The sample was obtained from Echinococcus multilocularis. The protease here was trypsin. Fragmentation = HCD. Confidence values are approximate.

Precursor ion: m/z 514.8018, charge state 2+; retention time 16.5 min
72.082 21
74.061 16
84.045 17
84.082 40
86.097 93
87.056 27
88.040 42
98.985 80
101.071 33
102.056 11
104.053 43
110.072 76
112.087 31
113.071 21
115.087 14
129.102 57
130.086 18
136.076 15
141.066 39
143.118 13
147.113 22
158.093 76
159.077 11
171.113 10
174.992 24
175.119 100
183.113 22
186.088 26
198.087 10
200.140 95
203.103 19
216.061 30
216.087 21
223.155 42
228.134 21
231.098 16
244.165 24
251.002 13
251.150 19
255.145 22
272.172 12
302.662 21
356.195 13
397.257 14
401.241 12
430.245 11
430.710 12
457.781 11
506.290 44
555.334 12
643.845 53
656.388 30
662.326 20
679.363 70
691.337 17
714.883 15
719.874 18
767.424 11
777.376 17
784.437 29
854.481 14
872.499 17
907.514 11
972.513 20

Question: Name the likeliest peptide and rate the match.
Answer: NLQTQLRR (probable, 95%)

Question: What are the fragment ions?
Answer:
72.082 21 none
74.061 16 imm(T)
84.045 17 imm(Q-NH3)
84.082 40 none
86.097 93 imm(L/I)
87.056 27 a1
88.040 42 none
98.985 80 none
101.071 33 imm(Q)
102.056 11 none
104.053 43 none
110.072 76 none
112.087 31 imm(R-NH3)
113.071 21 none
115.087 14 none
129.102 57 none
130.086 18 none
136.076 15 none
141.066 39 none
143.118 13 none
147.113 22 none
158.093 76 y1-NH3
159.077 11 none
171.113 10 none
174.992 24 none
175.119 100 y1
183.113 22 none
186.088 26 none
198.087 10 none
200.140 95 a2
203.103 19 none
216.061 30 none
216.087 21 none
223.155 42 none
228.134 21 b2
231.098 16 none
244.165 24 none
251.002 13 none
251.150 19 none
255.145 22 none
272.172 12 none
302.662 21 none
356.195 13 b3
397.257 14 none
401.241 12 y6++
430.245 11 none
430.710 12 none
457.781 11 y7++
506.290 44 parent-NH3++
555.334 12 y4-NH3
643.845 53 none
656.388 30 y5-NH3
662.326 20 none
679.363 70 none
691.337 17 none
714.883 15 none
719.874 18 none
767.424 11 none
777.376 17 none
784.437 29 y6-NH3
854.481 14 b7
872.499 17 none
907.514 11 none
972.513 20 none

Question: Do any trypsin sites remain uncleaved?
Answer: The number of missed sites is 1: after R7.

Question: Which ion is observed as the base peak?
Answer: m/z 175.119 corresponds to y1, i.e. the last residue (R), charge 1+.

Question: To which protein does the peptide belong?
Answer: Hypothetical transcript (A0A087W213), residues 16 to 23.